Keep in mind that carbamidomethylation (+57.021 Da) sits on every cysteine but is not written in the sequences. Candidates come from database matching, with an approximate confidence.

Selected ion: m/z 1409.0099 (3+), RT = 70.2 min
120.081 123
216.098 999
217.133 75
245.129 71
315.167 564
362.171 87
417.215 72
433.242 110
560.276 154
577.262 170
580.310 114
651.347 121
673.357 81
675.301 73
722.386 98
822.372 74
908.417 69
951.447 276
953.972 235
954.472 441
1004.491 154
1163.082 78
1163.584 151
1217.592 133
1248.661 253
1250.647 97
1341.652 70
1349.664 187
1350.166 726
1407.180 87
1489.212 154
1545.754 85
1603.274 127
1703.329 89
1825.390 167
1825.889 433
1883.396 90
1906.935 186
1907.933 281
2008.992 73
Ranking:
1. TNVFDPFSLDLYDPFEGFLTPSGMTNAPSKDVAAFTNAK 0.90
Theoretical neutral mass: 4224.0038 Da | Precursor mass error: +1.0 ppm | Share of listed intensity explained: 64% | Bond coverage: 14 of 38 | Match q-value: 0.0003 | Taxon: Brassica napus | Neutral mass: 4224.008 Da
Fragment ions: 120.081: F immonium, 216.098: b2, 217.133: int(PF-CO), 245.129: int(PF), 315.167: b3, 362.171: int(VFD), 433.242: y4, 560.276: int(PFSLD), 577.262: b5, 580.310: y5, 651.347: y6, 673.357: int(PFSLDL), 722.386: y7, 908.417: b8, 953.972: y19^2, 954.472: y19^2 isotope, 1004.491: y20^2, 1163.082: y23^2, 1163.584: y23^2 isotope, 1248.661: y12, 1349.664: y26^2, 1407.180: y27^2, 1906.935: y19, 1907.933: y19 isotope

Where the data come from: Experimental condition: organism: Brassica napus; material: rapeseed protein isolate; extract: alkaline extraction, acid precipitation, soluble at pH 7.2, ultrafiltration 3 kDa. Proteins were subjected to digestion with trypsin. Instrument used: Orbitrap Exploris 480. Fragmentation used: HCD.